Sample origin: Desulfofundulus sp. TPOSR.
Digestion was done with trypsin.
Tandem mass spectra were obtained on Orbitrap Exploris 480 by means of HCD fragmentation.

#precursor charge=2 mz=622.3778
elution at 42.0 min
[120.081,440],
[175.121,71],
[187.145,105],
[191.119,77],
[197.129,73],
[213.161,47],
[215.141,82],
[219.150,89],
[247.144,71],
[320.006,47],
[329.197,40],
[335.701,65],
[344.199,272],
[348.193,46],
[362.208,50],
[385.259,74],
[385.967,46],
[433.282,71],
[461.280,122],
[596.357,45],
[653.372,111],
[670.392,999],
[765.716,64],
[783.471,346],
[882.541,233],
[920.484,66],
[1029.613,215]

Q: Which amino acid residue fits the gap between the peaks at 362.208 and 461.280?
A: Difference 99.072, in line with valine (V) (residue mass 99.068).

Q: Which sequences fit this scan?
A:
* LTFVLPVEIGR	near certain

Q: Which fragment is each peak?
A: [(175.121, "y1+ +R"), (670.392, "y6+"), (335.701, "y6++"), (783.471, "y7+ +L"), (882.541, "y8+ +V"), (1029.613, "y9+ +F"), (215.141, "b2+ +LT"), (362.208, "b3+ +F"), (461.280, "b4+ +V"), (653.372, "y6-NH3+"), (197.129, "b2-H2O+"), (344.199, "b3-H2O+"), (187.145, "a2+"), (433.282, "a4+"), (213.161, "int. VL"), (219.150, "int. FV-CO"), (247.144, "int. FV"), (348.193, "int. TFV"), (120.081, "immonium F")]